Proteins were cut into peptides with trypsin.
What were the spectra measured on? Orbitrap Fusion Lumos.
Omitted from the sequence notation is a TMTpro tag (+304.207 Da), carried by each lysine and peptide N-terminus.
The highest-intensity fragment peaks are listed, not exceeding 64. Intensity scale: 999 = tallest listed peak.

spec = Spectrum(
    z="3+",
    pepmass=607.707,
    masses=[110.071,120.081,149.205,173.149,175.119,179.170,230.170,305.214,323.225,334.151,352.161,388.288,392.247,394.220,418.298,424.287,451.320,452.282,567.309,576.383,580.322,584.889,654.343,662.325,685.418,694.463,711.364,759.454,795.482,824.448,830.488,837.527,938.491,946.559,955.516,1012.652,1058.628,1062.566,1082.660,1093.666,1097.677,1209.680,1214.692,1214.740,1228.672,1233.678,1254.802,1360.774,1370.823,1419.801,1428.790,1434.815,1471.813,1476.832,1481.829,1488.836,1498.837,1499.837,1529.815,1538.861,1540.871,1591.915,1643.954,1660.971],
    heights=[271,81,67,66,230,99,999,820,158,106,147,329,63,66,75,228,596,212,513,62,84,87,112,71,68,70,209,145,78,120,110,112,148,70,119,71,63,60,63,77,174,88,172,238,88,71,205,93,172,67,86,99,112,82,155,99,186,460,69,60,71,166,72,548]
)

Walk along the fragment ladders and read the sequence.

Precursor neutral mass is 1820.099 Da (m/z 607.707, charge state 3+).

b ladder (N-terminus first), start = proton (1.007):
b1 452.282: +451.275 = F with the terminal +304.21
b2 567.309: +115.027 = D
b3 654.343: +87.034 = S
b4 711.364: +57.021 = G
b5 824.448: +113.084 = L/I
b6 938.491: +114.043 = N
What remains between the final b ion and the whole peptide (MH+, less water)? 864.60 = tentatively K(+304.21) + K(+304.21)

That gives FDSGLN[864.60 Da]; these steps do not settle the rest. Read L as L or I.

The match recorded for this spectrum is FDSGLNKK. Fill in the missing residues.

K(tmtpro)K(tmtpro) accounts for the 864.60 gap (calc. 864.604).
The peptide's calculated mass is 1820.098 Da.

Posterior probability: 0.99
Peak assignments: imm F 120.08 | intact tag 305.21 | a1 424.29 | y1 451.32 | b1 452.28 | b2 567.31 | b3 654.34 | y7++ 685.42 | b4 711.36 | b5 824.45 | b6 938.49 | y6 1254.80